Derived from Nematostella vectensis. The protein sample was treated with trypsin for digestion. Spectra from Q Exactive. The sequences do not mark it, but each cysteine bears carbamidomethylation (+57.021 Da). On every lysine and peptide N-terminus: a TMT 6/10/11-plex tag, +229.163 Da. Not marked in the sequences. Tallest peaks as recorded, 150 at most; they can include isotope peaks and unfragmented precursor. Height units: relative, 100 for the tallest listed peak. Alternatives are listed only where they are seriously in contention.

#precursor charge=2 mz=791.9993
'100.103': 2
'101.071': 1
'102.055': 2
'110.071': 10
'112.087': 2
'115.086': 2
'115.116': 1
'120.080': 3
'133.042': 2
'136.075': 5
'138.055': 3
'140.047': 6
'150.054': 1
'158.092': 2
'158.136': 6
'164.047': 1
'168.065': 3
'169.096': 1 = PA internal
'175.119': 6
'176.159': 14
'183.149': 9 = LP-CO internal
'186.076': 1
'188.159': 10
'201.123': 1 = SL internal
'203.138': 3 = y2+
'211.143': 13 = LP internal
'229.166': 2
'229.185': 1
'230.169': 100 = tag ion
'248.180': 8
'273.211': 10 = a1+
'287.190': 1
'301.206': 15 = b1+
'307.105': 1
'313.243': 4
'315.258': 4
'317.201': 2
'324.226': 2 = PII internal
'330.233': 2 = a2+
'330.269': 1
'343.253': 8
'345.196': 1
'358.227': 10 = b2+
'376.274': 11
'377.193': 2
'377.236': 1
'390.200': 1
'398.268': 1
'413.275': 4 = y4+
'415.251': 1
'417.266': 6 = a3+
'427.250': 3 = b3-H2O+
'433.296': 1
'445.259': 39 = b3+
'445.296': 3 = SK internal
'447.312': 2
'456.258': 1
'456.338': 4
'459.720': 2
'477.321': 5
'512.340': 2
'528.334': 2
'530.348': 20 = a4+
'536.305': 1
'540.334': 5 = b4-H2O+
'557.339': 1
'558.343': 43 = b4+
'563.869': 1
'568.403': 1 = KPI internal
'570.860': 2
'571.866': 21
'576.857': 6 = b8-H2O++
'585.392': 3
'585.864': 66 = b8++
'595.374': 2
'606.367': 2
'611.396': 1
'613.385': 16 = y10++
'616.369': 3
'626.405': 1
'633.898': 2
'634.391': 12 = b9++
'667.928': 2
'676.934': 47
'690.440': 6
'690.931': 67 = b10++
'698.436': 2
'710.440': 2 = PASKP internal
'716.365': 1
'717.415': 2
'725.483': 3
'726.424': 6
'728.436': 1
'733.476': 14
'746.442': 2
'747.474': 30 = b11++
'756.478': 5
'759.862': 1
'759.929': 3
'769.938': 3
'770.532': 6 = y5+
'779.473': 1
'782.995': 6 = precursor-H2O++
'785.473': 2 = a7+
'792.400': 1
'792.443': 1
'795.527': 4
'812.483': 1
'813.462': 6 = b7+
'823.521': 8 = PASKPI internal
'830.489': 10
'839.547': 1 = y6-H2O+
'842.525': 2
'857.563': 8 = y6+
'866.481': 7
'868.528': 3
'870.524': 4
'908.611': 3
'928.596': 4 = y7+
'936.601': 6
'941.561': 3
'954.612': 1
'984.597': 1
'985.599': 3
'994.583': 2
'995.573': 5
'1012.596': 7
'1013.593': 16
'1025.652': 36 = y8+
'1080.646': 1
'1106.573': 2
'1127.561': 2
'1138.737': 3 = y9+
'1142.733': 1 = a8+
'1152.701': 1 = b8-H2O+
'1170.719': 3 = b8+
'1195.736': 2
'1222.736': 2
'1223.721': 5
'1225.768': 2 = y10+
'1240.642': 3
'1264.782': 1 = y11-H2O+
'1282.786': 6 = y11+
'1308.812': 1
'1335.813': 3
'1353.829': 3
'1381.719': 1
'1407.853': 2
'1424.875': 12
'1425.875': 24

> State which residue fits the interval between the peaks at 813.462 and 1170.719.
The spacing comes out at 357.257. That corresponds to lysine (K) with a TMT 6/10/11-plex tag, residue mass 357.258.

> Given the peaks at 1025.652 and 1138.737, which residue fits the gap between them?
It works out to 113.085, which fits leucine or isoleucine (L/I) (residue mass 113.084).

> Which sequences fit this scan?
AGSLPASKPIIA (99%)